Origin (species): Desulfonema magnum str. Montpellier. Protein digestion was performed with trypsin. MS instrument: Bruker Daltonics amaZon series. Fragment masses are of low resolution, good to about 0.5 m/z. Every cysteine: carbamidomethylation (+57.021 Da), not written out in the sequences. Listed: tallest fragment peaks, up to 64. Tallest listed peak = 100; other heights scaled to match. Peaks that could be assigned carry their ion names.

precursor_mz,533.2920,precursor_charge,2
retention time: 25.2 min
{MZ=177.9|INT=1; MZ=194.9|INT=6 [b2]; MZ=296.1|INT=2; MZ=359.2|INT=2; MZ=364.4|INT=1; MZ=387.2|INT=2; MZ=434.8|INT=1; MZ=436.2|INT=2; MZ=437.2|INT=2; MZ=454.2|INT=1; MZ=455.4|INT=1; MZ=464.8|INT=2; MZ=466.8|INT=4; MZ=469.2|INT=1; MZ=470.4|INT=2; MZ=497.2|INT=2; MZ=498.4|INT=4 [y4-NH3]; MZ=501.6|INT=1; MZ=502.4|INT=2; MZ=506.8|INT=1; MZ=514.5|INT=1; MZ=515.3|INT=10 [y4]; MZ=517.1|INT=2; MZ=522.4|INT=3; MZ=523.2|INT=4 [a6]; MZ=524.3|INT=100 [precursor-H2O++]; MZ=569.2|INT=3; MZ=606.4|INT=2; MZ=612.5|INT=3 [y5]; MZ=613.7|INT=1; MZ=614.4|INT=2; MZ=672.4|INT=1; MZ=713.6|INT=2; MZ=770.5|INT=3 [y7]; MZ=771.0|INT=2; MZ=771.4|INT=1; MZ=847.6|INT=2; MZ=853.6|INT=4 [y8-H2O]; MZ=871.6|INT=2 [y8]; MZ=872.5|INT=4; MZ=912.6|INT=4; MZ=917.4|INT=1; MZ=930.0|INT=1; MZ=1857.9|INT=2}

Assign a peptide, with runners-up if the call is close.
HGTGTPVIQR
ID confidence: 0.99
Runners-up: -

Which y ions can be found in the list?
y4, y5, y7 and y8.